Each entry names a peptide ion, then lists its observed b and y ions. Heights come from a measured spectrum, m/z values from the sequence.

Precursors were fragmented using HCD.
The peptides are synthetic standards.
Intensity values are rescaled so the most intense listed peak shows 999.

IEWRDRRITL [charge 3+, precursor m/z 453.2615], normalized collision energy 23
[132.102,264] [y1]
[243.134,125] [b2]
[329.722,999] [y5 2+]
[387.235,91] [y6 2+]
[506.775,75] [b7 2+]
[558.325,133] [y8 2+]
[613.841,147] [b9 2+]
[622.847,228] [y9 2+]
[700.341,487] [b5]

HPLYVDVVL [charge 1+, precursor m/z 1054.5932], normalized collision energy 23
[235.119,238] [b2]
[610.335,380] [b5]
[725.362,303] [b6]
[824.430,809] [b7]
[917.534,330] [y8]
[923.499,999] [b8]

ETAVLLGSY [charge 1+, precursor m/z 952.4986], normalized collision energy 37
[182.081,259] [y1]
[231.098,159] [b2]
[269.113,181] [y2]
[302.135,999] [b3]
[326.135,48] [y3]
[401.203,524] [b4]
[514.287,72] [b5]

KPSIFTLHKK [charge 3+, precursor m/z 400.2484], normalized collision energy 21
[147.113,44] [y1]
[157.097,11] [b3 2+]
[206.637,31] [y3 2+]
[226.155,17] [b2]
[263.179,28] [y4 2+]
[275.208,39] [y2]
[287.173,4] [b5 2+]
[313.187,4] [b3]
[313.703,38] [y5 2+]
[337.697,13] [b6 2+]
[387.237,36] [y6 2+]
[394.239,460] [b7 2+]
[412.267,142] [y3]
[426.271,88] [b4]
[443.779,15] [y7 2+]
[462.769,39] [b8 2+]
[487.295,81] [y8 2+]
[525.351,79] [y4]
[526.816,205] [b9 2+]
[535.821,999] [y9 2+]
[573.340,54] [b5]
[626.398,85] [y5]
[674.387,53] [b6]
[773.467,46] [y6]
[787.471,12] [b7]
[886.551,17] [y7]
[924.530,17] [b8]
[973.583,22] [y8]

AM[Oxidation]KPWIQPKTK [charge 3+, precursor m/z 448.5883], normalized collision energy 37
[147.113,145] [y1]
[219.080,142] [b2]
[237.158,65] [y4 2+]
[248.160,548] [y2]
[315.657,39] [b5 2+]
[347.175,38] [b3]
[372.199,19] [b6 2+]
[376.255,208] [y3]
[444.228,17] [b4]
[473.308,999] [y4]
[499.295,121] [y8 2+]
[563.343,30] [y9 2+]
[601.367,66] [y5]
[630.307,98] [b5]
[714.451,140] [y6]
[743.391,28] [b6]
[871.449,9] [b7]
[900.530,117] [y7]
[997.583,149] [y8]

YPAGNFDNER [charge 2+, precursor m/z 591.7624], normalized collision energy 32
[175.119,82] [y1]
[261.123,185] [b2]
[304.162,21] [y2]
[332.160,53] [b3]
[340.654,3] [y5 2+]
[389.182,18] [b4]
[397.675,4] [y6 2+]
[418.204,169] [y3]
[426.186,3] [y7 2+]
[461.704,9] [y8 2+]
[503.225,13] [b5]
[510.231,999] [y9 2+]
[533.231,111] [y4]
[650.293,4] [b6]
[680.300,136] [y5]
[765.320,10] [b7]
[794.343,90] [y6]
[851.364,474] [y7]
[879.363,3] [b8]
[922.401,649] [y8]
[1008.406,2] [b9]
[1019.454,140] [y9]